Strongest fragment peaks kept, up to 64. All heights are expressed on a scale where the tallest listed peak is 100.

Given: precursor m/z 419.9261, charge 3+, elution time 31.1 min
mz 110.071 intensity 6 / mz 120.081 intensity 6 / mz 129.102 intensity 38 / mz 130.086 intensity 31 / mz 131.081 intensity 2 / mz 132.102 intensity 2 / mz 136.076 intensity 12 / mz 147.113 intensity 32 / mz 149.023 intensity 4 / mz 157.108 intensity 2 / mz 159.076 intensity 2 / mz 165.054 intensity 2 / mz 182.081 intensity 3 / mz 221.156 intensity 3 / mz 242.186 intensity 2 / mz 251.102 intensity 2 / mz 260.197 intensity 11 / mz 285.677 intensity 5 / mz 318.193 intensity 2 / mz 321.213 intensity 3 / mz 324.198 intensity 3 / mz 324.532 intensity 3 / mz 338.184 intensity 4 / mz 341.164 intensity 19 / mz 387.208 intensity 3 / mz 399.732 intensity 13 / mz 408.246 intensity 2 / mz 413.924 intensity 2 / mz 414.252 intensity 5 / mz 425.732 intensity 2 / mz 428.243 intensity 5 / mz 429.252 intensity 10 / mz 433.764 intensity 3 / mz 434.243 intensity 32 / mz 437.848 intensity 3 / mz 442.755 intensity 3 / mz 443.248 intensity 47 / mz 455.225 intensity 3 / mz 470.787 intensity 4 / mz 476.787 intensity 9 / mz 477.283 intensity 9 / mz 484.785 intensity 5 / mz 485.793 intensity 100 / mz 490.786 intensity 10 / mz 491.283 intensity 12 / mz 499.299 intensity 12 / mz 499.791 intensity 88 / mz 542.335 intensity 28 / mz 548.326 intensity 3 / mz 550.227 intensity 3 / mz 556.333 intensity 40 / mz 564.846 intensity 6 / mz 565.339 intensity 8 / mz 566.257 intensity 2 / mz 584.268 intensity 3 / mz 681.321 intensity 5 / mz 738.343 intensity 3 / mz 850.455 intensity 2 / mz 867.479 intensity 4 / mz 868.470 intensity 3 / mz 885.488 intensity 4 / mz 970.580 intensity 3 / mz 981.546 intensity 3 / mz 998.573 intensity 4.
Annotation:
mz,ion
499.791,b8++
443.248,b7++
556.333,b9++
129.102,y1-H2O
147.113,y1
434.243,b7-H2O++
130.086,y1-NH3
399.732,b6++
260.197,y2
490.786,b8-H2O++
414.252,parent-NH3+++
285.677,b4++
998.573,b8
885.488,b7
867.479,b7-H2O
221.156,b3++
970.580,a8
868.470,b7-NH3
981.546,b8-NH3
413.924,parent-H2O+++
242.186,y2-H2O
157.108,b2++
Proposed sequence: RRKEVESILK [confident, 99%]
Modified residues: none
Elemental formula: C54H100N18O16
Error: +0.0 ppm
Intensity explained: 54%
Cleavages seen: 7 of 9
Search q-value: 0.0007
Taxon: Homo sapiens

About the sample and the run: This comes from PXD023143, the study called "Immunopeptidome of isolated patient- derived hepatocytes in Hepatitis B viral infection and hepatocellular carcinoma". The material is from Homo sapiens. Conditions of this sample: extract: HLA-I bound peptides (immunoprecipitation). The spectra come from peptides that were not subjected to protease digestion. Fragmentation by HCD; spectra measured on Orbitrap Fusion Lumos.